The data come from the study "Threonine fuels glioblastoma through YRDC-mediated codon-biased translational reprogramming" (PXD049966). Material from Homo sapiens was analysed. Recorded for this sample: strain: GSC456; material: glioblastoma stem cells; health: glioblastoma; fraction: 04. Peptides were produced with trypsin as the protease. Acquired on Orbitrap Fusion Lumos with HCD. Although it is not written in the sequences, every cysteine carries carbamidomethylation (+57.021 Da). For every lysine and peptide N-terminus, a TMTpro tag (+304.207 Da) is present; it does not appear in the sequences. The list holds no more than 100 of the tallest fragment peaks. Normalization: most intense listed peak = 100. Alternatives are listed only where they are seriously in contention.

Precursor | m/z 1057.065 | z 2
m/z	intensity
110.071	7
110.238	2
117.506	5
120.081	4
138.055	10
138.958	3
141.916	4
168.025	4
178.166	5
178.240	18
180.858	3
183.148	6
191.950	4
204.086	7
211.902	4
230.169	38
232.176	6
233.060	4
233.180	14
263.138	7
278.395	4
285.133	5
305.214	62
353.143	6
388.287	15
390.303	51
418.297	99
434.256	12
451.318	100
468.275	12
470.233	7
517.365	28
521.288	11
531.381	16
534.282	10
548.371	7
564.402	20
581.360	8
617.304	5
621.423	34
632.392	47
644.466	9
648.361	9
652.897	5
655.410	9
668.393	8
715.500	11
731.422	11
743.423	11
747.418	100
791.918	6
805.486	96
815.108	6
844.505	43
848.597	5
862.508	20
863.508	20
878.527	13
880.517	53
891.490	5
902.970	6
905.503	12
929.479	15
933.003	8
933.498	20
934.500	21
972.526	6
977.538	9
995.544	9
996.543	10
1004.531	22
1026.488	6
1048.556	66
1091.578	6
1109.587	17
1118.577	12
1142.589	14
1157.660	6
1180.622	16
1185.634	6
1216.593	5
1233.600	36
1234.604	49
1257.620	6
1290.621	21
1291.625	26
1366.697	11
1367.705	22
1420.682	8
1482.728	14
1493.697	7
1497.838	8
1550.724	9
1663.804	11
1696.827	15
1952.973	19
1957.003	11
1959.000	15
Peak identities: 451.318 (y1); 564.402 (y2); 621.423 (y3); 880.517 (y5); 995.544 (y6); 1109.587 (y7); 1180.622 (y8); 1366.697 (y9); 418.297 (b1); 517.365 (b2); 632.392 (b3); 747.418 (b4); 933.498 (b5); 1004.531 (b6); 1118.577 (b7); 1233.600 (b8); 1290.621 (b9); 805.486 (y4-H2O); 977.538 (y6-H2O); 1091.578 (y7-H2O); 390.303 (a1); 905.503 (a5); 1048.556 (precursor-NH3²⁺); 305.214 (whole tag); 934.500 (b5 13C); 996.543 (y6 13C); 1234.604 (b8 13C); 1291.625 (b9 13C)
Top candidate: IVDDWANDGW(ox)GLK
Certainty: probable
Modifications: oxidation on W10
Intensity explained: 61%
Backbone bonds with an ion: 12 of 12
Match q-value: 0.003
Precursor neutral mass: 2112.115 Da
Residues whose order the peaks leave open: none